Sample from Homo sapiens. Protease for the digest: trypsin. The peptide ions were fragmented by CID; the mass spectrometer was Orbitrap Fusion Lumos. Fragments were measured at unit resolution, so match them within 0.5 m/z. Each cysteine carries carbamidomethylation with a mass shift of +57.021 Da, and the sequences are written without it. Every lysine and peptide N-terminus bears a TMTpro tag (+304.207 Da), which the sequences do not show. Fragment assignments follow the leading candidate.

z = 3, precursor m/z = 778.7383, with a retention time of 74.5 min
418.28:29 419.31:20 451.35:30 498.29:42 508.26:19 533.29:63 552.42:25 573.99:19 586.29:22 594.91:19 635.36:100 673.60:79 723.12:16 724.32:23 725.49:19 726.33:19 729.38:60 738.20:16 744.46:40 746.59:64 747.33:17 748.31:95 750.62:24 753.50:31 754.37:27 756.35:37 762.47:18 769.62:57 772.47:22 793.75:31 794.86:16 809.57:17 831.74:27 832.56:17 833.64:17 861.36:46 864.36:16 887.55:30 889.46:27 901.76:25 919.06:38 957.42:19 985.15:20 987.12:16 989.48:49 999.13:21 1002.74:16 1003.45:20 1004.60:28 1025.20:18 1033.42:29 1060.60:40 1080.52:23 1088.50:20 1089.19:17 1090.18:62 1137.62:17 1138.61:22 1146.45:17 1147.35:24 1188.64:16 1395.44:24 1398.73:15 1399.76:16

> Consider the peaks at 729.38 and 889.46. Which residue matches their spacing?
The gap equals 160.08 and corresponds to cysteine (C) with carbamidomethylation, which has a residue mass of 160.03.

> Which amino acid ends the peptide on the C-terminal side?
R, that is, arginine.

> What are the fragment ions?
498.29 y_3
635.36 y_4
748.31 y_5
861.36 y_6
989.48 y_7
1060.60 y_8
1188.64 y_9
594.91 y_9^2
901.76 y_15^2
533.29 b_2
729.38 b_4
889.46 b_5
1033.42 b_7
1146.45 b_8
573.99 b_8^2
673.60 b_10^2
793.75 b_12^2
919.06 b_14^2
999.13 b_15^2
1080.52 b_16^2

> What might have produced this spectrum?
VEPVCSGLQAQILHCYR
Estimated confidence: very high

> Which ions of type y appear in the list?
y3, y4, y5, y6, y7, y8, y9 and y15.